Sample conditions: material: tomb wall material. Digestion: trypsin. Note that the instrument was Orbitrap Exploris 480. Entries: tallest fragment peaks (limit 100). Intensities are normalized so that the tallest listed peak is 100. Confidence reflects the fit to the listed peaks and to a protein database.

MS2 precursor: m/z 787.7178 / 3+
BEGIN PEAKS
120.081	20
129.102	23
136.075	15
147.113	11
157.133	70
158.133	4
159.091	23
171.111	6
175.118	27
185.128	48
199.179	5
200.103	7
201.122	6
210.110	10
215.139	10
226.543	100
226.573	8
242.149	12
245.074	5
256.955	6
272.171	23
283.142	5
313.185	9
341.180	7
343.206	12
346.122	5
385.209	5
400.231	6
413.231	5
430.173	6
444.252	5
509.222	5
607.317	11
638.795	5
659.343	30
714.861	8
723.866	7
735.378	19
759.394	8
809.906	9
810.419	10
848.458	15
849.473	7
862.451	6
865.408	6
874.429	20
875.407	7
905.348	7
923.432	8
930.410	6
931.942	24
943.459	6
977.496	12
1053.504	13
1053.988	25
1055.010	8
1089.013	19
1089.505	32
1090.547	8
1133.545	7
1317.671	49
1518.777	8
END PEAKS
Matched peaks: 175.118 -> y1; 343.206 -> y3; 444.252 -> y4; 607.317 -> y5; 735.378 -> y6; 848.458 -> y7; 977.496 -> y8; 1317.671 -> y11; 659.343 -> y11^2; 723.866 -> y12^2; 759.394 -> y13^2; 809.906 -> y14^2; 874.429 -> y15^2; 931.942 -> y16^2; 1053.504 -> y18^2; 1089.013 -> y19^2; 185.128 -> b2; 313.185 -> b4; 714.861 -> y12-H2O^2; 865.408 -> y15-H2O^2; 923.432 -> y16-NH3^2; 157.133 -> a2; 242.149 -> internal IQ; 245.074 -> internal DE; 341.180 -> internal PDK; 346.122 -> internal DET; 430.173 -> internal AGWD; 136.075 -> imm(Y); 159.091 -> imm(W)
Shortlist:
* ALAGWDETAEPDKEIQYTPAR [99%]
Modified residues: none; Theoretical neutral mass: 2360.1285 Da; Precursor mass error: +1.3 ppm; Matched intensity: 55%; Bonds covered: 16 of 20